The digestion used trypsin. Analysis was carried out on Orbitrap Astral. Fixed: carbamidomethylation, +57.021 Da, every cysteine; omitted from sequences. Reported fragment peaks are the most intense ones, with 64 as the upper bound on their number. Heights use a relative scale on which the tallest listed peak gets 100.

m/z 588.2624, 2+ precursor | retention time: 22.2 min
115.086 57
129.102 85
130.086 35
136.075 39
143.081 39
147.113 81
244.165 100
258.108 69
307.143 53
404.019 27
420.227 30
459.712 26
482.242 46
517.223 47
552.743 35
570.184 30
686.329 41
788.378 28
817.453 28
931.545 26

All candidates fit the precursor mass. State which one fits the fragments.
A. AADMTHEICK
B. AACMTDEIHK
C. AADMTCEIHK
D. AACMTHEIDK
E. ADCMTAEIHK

Choice A (AADMTHEICK). Count of matched b and y ions: 9 for A, 4 for B, 7 for C, 4 for D and 2 for E.

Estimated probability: 99%
Peaks accounted for: a2 = 115.086, y1-H2O = 129.102, y1-NH3 = 130.086, b2 = 143.081, y1 = 147.113, b3 = 258.108, y2 = 307.143, y3 = 420.227, y7²⁺ = 459.712, y8²⁺ = 517.223, y9²⁺ = 552.743, y5 = 686.329